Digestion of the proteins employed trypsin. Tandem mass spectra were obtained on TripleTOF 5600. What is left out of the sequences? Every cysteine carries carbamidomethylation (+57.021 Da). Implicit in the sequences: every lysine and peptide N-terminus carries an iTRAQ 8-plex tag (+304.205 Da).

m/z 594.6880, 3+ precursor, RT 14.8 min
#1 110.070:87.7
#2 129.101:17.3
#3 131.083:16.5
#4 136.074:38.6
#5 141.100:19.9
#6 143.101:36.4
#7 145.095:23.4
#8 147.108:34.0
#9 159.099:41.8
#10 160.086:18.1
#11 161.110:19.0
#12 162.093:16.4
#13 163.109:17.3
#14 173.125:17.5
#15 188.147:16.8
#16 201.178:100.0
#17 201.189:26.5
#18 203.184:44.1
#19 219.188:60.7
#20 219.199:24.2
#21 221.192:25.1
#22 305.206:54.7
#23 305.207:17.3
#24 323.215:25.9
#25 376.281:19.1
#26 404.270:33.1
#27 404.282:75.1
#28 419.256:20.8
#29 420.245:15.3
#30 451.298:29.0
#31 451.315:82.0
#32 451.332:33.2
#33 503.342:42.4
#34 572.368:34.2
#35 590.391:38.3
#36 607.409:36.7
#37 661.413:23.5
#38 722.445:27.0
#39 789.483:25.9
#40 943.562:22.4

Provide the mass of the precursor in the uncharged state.
That works out to 1781.042 Da: (m/z − 1.00728) × 3.

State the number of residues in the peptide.
12 residues.

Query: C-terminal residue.
Lysine, symbol K.

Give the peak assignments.
451.315 [y1], 607.409 [y3], 722.445 [y4], 404.282 [b1], 503.342 [b2], 590.391 [b3], 661.413 [b4], 789.483 [b5], 572.368 [b3-H2O], 943.562 [b7-H2O], 376.281 [a1]

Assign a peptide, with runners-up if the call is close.
VVSAQATVDGVK [confident]

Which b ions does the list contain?
b1, b2, b3, b4 and b5.

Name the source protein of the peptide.
Uncharacterized protein (Ahy_B05g075083, A0A444Z0I3), residues 477 to 488 (not unique: other genes encoding it, 1).

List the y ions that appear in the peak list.
y1, y3 and y4.

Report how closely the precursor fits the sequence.
Expected m/z 594.6909; deviation -4.8 ppm.